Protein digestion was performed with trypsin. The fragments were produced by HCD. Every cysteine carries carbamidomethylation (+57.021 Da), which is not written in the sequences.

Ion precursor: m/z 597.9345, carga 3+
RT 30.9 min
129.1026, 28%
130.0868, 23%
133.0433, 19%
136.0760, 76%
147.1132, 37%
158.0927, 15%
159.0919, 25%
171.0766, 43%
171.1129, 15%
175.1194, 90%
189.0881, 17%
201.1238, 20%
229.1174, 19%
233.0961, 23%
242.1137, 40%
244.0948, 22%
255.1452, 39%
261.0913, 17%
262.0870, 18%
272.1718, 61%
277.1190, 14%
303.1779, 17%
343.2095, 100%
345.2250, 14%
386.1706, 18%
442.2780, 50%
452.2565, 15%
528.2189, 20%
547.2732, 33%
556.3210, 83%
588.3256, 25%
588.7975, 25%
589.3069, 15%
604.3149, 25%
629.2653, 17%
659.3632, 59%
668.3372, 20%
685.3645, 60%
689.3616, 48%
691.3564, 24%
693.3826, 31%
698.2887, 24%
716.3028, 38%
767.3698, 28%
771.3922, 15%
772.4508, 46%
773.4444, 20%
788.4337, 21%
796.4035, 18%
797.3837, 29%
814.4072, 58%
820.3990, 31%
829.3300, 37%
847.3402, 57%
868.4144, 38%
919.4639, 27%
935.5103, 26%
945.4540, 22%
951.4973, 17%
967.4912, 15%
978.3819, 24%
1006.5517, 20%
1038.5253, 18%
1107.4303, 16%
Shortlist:
1. FGGHETSMMEENVAPR: 99%
Formula: C74H114N22O26S2
Calculated mass: 1790.7716 Da
Bond coverage: 11 of 15
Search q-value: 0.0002
Observed mass: 1790.782 Da
Residues whose order the peaks leave open: F1-E5
Fragment annotation: 158.0927 is y1-NH3, 171.0766 is internal-TS-H2O, 171.1129 is internal-VA, 175.1194 is y1, 189.0881 is internal-TS, 233.0961 is internal-ME-CO, 244.0948 is internal-EN, 255.1452 is y2-NH3, 261.0913 is internal-ME, 272.1718 is y2, 343.2095 is y3, 442.2780 is y4, 528.2189 is b5, 556.3210 is y5, 629.2653 is b6, 668.3372 is y6-NH3, 685.3645 is y6, 698.2887 is b7-H2O, 716.3028 is b7, 796.4035 is y7-H2O, 797.3837 is y7-NH3, 814.4072 is y7, 829.3300 is b8-H2O, 847.3402 is b8, 945.4540 is y8, 978.3819 is b9, 1107.4303 is b10